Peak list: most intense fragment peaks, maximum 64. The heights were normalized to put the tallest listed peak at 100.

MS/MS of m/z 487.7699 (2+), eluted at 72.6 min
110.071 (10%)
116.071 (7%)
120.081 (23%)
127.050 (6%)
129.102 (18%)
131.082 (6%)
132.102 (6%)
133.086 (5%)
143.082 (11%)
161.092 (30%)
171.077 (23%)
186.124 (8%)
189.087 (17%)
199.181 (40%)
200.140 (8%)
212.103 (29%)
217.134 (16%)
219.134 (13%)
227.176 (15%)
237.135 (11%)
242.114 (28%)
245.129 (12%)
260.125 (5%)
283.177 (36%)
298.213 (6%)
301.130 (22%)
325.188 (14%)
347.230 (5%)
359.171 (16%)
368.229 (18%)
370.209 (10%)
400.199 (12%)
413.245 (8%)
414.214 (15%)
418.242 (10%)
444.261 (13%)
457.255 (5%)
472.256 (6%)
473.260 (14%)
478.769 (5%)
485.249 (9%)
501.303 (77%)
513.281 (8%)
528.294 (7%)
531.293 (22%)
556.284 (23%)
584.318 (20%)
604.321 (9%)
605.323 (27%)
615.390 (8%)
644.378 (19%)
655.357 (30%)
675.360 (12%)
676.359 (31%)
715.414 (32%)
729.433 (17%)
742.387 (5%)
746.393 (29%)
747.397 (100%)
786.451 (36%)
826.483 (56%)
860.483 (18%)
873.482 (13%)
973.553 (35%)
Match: TSAAIYHVL (confidence 0.99)
Modifications: none
Chemical formula: C45H71N11O13
Calculated monoisotopic mass: 973.5233 Da
Error: +2.0 ppm
Share of listed intensity explained: 26%
Bond coverage: 7 of 8
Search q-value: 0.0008
From protein: Dolichyl-diphosphooligosaccharide--protein glycosyltransferase subunit STT3A (STT3A, P46977)
Residues: 95-103
Taxon: Homo sapiens
Observed mass: 973.525 Da
Order not shown by the fragments: H7-V8
Fragment matches: imm(H) at 110.071; y1 at 132.102; a2 at 161.092; b2-H2O at 171.077; b2 at 189.087; b3-H2O at 242.114; b3 at 260.125; y3 at 368.229; internal YHV at 400.199; internal IYH at 414.214; parent-H2O^2 at 478.769; internal AIYH at 485.249; y4-H2O at 513.281; y4 at 531.293; y5 at 644.378; y6 at 715.414; y7 at 786.451; y8 at 873.482
Another precursor seems to contribute: FPNIPGKSL, 2+, precursor 486.78. Ions: y2 at 219.134; b2 at 245.129; y3 at 347.230; b3 at 359.171; b4 at 472.256; y5 at 501.303

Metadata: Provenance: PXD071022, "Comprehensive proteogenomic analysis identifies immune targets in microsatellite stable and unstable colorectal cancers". The sample under study is from Homo sapiens. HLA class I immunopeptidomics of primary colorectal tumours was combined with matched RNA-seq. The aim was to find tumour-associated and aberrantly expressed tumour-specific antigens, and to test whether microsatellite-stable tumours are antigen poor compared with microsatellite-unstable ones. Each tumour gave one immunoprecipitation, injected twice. Recorded for this sample: material: primary tumor tissue (rectum); clinical group: rectum adenocarcinoma; extract: HLA class I peptides (W6/32 immunoprecipitation). These peptides were analyzed without prior protease digestion. Source instrument: Orbitrap Ascend.